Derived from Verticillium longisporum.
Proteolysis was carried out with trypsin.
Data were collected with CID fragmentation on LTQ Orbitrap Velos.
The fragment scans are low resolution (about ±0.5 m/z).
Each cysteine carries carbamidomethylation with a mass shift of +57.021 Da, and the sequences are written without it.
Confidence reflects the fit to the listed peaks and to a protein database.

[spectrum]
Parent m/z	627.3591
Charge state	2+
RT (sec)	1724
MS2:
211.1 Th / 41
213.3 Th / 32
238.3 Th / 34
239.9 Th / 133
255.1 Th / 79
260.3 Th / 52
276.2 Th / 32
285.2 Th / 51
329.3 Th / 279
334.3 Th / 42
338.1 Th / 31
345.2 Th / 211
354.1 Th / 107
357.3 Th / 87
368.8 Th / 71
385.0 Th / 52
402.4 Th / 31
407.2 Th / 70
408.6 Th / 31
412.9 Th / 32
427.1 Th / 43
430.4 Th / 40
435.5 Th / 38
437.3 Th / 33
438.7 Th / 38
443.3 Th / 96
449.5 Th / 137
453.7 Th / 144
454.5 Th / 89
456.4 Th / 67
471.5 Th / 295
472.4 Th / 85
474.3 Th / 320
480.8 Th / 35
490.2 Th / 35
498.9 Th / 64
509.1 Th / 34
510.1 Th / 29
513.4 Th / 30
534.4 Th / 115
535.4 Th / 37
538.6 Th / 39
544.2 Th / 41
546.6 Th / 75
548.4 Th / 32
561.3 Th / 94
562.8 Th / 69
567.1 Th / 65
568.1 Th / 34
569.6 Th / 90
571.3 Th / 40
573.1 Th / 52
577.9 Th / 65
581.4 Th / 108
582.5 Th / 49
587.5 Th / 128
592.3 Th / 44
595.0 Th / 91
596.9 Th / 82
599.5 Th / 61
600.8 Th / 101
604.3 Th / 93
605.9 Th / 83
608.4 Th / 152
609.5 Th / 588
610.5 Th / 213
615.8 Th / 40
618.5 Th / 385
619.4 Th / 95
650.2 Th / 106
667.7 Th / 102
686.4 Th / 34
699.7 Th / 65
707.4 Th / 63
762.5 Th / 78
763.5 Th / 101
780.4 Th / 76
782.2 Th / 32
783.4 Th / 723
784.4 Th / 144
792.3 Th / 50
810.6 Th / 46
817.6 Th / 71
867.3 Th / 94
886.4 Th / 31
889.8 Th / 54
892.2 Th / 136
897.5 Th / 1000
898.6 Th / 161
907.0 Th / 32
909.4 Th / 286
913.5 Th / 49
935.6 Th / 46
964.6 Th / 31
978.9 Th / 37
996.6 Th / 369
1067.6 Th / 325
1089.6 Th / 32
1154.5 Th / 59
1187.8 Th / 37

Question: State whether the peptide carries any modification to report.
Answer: Negative.

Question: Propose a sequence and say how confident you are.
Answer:
1. VSAVNPVLEPTK, 99%

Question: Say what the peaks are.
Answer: y3 +PTK = 345.2; y4 +E = 474.3; y5 +L = 587.5; y6 +V = 686.4; y7 +P = 783.4; y8 +N = 897.5; y8++ = 449.5; y9 +V = 996.6; y10 +A = 1067.6; y10++ = 534.4; y11 +S = 1154.5; b4 = 357.3; b5 +N = 471.5; b8 +PVL = 780.4; b9 +E = 909.4; b8-H2O = 762.5; b8-NH3 = 763.5; b11-H2O = 1089.6; a4 = 329.3; a5 = 443.3; parent-H2O++ = 618.5; b5 isotope = 472.4; y7 isotope = 784.4; y8 isotope = 898.6